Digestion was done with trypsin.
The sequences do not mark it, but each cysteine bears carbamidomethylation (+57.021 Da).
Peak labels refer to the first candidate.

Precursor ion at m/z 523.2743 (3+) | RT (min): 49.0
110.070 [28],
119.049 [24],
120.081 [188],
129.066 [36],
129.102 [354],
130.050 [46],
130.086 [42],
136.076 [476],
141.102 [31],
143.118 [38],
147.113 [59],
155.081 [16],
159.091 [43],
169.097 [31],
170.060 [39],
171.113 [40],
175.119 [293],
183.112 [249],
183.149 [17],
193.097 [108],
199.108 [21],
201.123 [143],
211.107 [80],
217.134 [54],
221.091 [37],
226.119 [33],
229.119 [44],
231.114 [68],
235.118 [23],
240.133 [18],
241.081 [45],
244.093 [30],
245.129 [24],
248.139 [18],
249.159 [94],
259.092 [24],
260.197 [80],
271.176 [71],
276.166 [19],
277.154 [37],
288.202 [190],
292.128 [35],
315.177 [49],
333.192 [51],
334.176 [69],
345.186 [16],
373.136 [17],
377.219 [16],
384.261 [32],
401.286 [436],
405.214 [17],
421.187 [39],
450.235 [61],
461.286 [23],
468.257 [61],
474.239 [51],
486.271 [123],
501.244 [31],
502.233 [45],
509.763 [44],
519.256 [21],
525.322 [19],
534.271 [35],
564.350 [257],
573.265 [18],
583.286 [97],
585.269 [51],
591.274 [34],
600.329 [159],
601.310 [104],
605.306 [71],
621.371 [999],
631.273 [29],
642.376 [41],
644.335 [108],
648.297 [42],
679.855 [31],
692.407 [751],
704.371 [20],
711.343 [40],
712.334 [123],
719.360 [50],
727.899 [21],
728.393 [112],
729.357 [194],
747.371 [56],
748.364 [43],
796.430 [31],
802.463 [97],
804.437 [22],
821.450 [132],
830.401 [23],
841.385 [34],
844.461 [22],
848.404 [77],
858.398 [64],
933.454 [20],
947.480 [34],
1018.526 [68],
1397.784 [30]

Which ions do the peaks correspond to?
175.119 -> y1 +R, 288.202 -> y2 +L, 401.286 -> y3 +L, 564.350 -> y4 +Y, 621.371 -> y5 +G, 692.407 -> y6 +A, 821.450 -> y7 +E, 229.119 -> b2 +EV, 747.371 -> b6, 271.176 -> y2-NH3, 384.261 -> y3-NH3, 211.107 -> b2-H2O, 486.271 -> b4-H2O, 729.357 -> b6-H2O, 858.398 -> b7-H2O, 201.123 -> a2, 129.066 -> internal-AG, 193.097 -> internal-GY-CO, 221.091 -> internal-GY, 241.081 -> internal-EE-H2O, 244.093 -> internal-NE, 249.159 -> internal-YL-CO, 259.092 -> internal-EE, 277.154 -> internal-YL, 292.128 -> internal-AGY, 334.176 -> internal-GYL, 373.136 -> internal-NEE, 405.214 -> internal-AGYL, 519.256 -> internal-KFNE, 120.081 -> Imm-F, 136.076 -> Imm-Y

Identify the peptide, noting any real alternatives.
EVKFNEEAGYLLR [99%]

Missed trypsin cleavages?
Yes, 1; the enzyme did not cut after K3.

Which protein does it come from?
Glutathione synthetase (SMACR_05364, A0A8S8ZJJ5), residues 479 to 491.

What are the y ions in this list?
y1, y2, y3, y4, y5, y6 and y7.